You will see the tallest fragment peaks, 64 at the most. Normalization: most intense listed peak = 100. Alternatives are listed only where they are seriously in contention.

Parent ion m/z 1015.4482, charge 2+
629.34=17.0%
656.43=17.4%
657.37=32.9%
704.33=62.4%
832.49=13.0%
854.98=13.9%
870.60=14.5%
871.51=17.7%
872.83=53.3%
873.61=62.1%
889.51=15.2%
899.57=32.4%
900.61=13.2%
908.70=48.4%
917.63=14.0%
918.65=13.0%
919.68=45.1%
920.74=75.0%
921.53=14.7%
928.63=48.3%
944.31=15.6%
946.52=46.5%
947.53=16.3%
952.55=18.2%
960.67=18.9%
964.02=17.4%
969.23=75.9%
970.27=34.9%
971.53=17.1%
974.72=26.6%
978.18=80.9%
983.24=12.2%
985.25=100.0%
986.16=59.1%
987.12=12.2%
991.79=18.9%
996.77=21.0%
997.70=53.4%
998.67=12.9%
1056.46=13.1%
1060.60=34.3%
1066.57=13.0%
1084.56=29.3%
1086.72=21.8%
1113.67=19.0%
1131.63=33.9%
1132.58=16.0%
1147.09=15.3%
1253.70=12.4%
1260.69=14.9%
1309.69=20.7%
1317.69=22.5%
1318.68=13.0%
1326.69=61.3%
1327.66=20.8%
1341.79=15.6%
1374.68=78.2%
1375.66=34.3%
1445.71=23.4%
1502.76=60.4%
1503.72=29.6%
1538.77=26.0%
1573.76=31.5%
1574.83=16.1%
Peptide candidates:
  VDGGQAGAGGEANGGKPDGMEVG: 0.99
Mods: none | Chemical formula: C80H128N26O34S | Precursor error: +0.6 ppm | Backbone bonds with an ion: 16 of 22 | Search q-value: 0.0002 | Taxon: Chlamydomonas reinhardtii | Order taken from the database: V1-D2, G3-Q5, P17-D18, G19-E21
Peak labels: {"704.33": "y7", "832.49": "y8", "889.51": "y9", "946.52": "y10", "1060.60": "y11", "1131.63": "y12", "1260.69": "y13", "1317.69": "y14", "1374.68": "y15", "1445.71": "y16", "1502.76": "y17", "1573.76": "y18", "908.70": "y21^2+", "656.43": "b8", "1084.56": "b13", "1326.69": "b16", "1538.77": "b18", "928.63": "b21^2+", "978.18": "b22^2+", "952.55": "b12-H2O", "1066.57": "b13-H2O", "1309.69": "b16-NH3", "871.51": "y9-H2O or a11", "899.57": "b11 or y21-H2O^2+", "947.53": "y10 M+1", "1132.58": "y12 M+1", "1318.68": "y14 M+1", "1327.66": "b16 M+1", "1375.66": "y15 M+1", "1503.72": "y17 M+1", "1574.83": "y18 M+1"}

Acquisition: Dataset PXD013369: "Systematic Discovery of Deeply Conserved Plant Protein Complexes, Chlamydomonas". The sample was sourced from Chlamydomonas reinhardtii. Native lysis (liquid N2 grinding, freeze-thaw, NP40 buffer, sonication) or CelLytic PN nuclear extraction; SEC (BioSep-SEC-s4000) or mixed-bed ion exchange (PolyWAX-PolyWAX-PolyCAT); trypsin digestion (SP3 or in solution); C18 desalting; 75 min topspeed CID LC-MS/MS on Orbitrap Fusion or Fusion Lumos. Recorded for this sample: run type: fraction series; strain: UTEX 2337 (cell wall-less); material: whole cells; extract: nuclear extract (CelLytic PN kit); method: size exclusion fractionation (BioSep-SEC-s4000), Orbitrap Fusion; fraction: 27. Protein cleavage by trypsin. Fragment masses are of low resolution, good to about 0.5 m/z.